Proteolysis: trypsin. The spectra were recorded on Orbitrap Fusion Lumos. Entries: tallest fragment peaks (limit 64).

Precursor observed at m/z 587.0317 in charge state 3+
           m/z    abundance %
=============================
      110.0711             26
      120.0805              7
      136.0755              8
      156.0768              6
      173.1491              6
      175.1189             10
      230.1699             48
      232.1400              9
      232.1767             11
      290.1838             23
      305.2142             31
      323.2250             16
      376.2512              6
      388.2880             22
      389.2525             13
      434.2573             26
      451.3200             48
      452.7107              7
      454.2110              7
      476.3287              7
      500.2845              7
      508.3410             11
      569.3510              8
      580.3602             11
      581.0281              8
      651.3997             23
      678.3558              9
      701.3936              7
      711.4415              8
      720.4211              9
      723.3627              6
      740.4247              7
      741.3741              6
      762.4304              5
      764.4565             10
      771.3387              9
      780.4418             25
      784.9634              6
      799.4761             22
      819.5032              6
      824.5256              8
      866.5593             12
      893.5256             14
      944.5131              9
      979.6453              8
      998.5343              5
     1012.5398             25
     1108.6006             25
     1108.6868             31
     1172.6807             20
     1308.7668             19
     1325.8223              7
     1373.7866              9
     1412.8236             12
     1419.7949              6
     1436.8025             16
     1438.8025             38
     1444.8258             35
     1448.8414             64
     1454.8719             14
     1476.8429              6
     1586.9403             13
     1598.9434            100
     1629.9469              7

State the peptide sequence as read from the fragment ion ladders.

The precursor at m/z 587.0317 with charge 3+ has a neutral mass of 1758.073 Da.

y ladder, starting at 19.018 for water plus a proton, read from the C-terminus:
y1 451.3200: +432.3022 = K(+304.21)
y2 580.3602: +129.0402 = E
y3 651.3997: +71.0395 = A
y4 780.4418: +129.0421 = E
y5 893.5256: +113.0838 = L/I
y6 1325.8223: +432.2967 = K(+304.21)
Subtract the last y ion from the whole peptide (MH+): 433.26 = E with the terminal +304.21

b ladder from the N-terminus, baseline proton = 1.007:
b1 434.2573: +433.2500 = E with the terminal +304.21
b2 866.5593: +432.3020 = K(+304.21)
b3 979.6453: +113.0860 = L/I
b4 1108.6868: +129.0415 = E
b6 1308.7668: +200.0800 = possibly A + E, or C + P (order not shown)
Step from the final b ion to the whole peptide (MH+ - H2O): 432.30 = K(+304.21)

The matched peptide reads (+304.21)-EK(+304.21)IEAEK(+304.21) and has a calculated mass of 1758.071 Da. The steps do not tell L from I, so the letters chosen there are not shown by the ladders.

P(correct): 0.90
Alternatives: (+304.21)-EK(+304.21)LEAEK(+304.21), 0.10
Annotation under the best match: 451.3200 [y1]; 580.3602 [y2]; 651.3997 [y3]; 780.4418 [y4]; 893.5256 [y5]; 1325.8223 [y6]; 434.2573 [b1]; 866.5593 [b2]; 979.6453 [b3]; 1108.6868 [b4]; 1308.7668 [b6]; 762.4304 [y4-H2O]; 581.0281 [precursor-H2O+++]; 305.2142 [intact tag]